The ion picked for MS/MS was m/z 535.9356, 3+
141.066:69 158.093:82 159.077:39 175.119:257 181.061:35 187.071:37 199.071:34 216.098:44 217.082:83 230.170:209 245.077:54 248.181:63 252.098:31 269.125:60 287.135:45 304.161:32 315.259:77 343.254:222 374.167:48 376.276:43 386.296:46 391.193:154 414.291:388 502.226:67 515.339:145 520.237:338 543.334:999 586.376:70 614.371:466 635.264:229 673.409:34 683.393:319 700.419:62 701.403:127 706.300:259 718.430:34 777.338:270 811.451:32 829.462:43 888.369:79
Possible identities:
1) [TMT6plex]-LAEASQAADESER - 99%
PTMs: a TMT 6/10/11-plex tag on the N-terminus
Monoisotopic mass: 1604.7845 Da
Precursor mass error: +0.3 ppm
Intensity explained: 94%
Bonds covered: 12 of 12
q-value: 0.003
Observed mass: 1604.785 Da
Order taken from the database: none
Peak identities:
141.066 69 internal-AS-H2O
158.093 82 y1-NH3
159.077 39 internal-AS
175.119 257 y1
181.061 35 n/a
187.071 37 internal-AD
199.071 34 internal-ES-H2O
216.098 44 internal-SQ
217.082 83 internal-ES
230.170 209 cleaved tag
245.077 54 internal-DE
248.181 63 n/a
252.098 31 n/a
269.125 60 n/a
287.135 45 y2-NH3
304.161 32 y2
315.259 77 a1
343.254 222 b1
374.167 48 y3-NH3
376.276 43 n/a
386.296 46 a2
391.193 154 y3
414.291 388 b2
502.226 67 y4-H2O
515.339 145 a3
520.237 338 y4
543.334 999 b3
586.376 70 a4
614.371 466 b4
635.264 229 y5
673.409 34 a5
683.393 319 b5-H2O
700.419 62 n/a
701.403 127 b5
706.300 259 y6
718.430 34 n/a
777.338 270 y7
811.451 32 b6-H2O
829.462 43 b6
888.369 79 y8-NH3

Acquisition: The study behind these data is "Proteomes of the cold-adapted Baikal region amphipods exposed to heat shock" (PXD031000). Experimental condition: organism: Eulimnogammarus cyaneus; material: whole body; mixed conditions: heat shock (24.6 °C, 24 h), control 6 °C before and after exposition, pooled reference. The proteins were cleaved with trypsin. Note that the instrument was Q Exactive. Fragment m/z values are singly charged equivalents where a charge could be assigned, and as recorded otherwise.